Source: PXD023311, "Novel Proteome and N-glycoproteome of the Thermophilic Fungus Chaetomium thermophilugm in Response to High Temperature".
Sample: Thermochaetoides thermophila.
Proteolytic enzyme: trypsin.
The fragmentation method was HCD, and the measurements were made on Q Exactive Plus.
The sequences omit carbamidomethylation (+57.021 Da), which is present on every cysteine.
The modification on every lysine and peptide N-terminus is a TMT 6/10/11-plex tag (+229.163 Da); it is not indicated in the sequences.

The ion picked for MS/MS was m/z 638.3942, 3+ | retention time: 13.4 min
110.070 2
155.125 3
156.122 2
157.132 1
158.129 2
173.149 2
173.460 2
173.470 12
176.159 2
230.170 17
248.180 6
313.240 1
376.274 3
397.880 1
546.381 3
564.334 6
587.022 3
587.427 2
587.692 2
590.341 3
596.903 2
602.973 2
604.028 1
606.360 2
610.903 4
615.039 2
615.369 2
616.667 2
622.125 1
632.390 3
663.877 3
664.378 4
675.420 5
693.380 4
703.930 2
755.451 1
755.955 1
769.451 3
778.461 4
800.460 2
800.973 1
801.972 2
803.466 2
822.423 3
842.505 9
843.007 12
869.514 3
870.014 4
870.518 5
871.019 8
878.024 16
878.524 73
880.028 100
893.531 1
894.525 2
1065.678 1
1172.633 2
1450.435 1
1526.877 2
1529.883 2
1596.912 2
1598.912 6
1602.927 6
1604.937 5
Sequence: KFKEEGMK (confidence 0.90)
Chemical formula: C76[13C]16H153N15[15N]4O21S | Precursor error: -1.0 ppm | Explained intensity: 17% | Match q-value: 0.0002 | Taxon: Chaetomium thermophilum | Observed mass: 1912.161 Da
Ion assignments:
ion	m/z
y1	376.274
y3	564.334
y4	693.380
y5	822.423
y6 2+	590.341
y7 2+	663.877
b1	587.427
b3 2+	546.381
b4 2+	610.903
b5 2+	675.420
b6 2+	703.930
b7 2+	769.451
precursor-H2O 3+	632.390
whole tag	230.170
y7 2+ 13C	664.378